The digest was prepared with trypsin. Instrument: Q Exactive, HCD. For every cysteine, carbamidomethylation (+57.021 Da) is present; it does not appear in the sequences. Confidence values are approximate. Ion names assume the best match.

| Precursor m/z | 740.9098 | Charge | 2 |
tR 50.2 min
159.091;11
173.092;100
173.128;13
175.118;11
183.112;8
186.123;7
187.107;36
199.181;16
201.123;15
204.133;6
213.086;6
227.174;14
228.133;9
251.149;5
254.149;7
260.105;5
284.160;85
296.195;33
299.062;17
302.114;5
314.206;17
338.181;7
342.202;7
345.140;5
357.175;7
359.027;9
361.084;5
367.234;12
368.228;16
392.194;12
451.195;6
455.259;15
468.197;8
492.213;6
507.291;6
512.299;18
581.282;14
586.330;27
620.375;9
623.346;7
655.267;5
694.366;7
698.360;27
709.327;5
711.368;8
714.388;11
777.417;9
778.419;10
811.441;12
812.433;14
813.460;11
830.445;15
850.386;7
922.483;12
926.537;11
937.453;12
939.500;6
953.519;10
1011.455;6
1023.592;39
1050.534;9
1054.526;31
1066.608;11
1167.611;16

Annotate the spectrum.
{"368.228": "y3", "455.259": "y4", "698.360": "y6", "811.441": "y7", "939.500": "y8", "1054.526": "y9", "1167.611": "y10", "201.123": "b2", "314.206": "b3", "183.112": "b2-H2O", "296.195": "b3-H2O", "173.128": "a2", "338.181": "int SHL", "342.202": "int LLD", "357.175": "int LDQ", "468.197": "int GWSH", "159.091": "immonium W"}

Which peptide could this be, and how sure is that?
LSLLDQIGWSHLV
How sure: 0.99
Other candidates: nothing close